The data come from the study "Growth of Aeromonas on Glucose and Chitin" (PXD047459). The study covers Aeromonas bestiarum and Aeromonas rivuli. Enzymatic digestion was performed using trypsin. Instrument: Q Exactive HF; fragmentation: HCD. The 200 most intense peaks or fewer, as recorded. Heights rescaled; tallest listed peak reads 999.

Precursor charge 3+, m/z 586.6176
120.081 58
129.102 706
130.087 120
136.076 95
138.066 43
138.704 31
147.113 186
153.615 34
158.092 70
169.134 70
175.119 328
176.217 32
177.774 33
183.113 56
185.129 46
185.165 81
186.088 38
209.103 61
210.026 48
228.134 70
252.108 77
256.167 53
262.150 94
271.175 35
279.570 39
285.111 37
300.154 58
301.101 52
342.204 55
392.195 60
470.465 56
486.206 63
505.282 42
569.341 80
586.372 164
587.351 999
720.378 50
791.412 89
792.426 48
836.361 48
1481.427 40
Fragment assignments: 129.102 [y1-H2O] | 130.087 [y1-NH3] | 136.076 [imm Y] | 147.113 [y1] | 228.134 [internal VAG] | 252.108 [b2] | 392.195 [y4] | 486.206 [b4] | 505.282 [y5] | 720.378 [y8] | 791.412 [y9]
Possible sequences:
1. HNAYHGSTVAGASLGGMK, probability 90%
Theoretical neutral mass: 1756.8315 Da; Precursor mass error: -0.3 ppm; Intensity explained: 35%; Cleavages seen: 7 of 17; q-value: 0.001; Neutral mass: 1756.831 Da; Residues whose order the peaks leave open: H1-N2, A3-Y4, H5-V9, G11-S13, G15-M17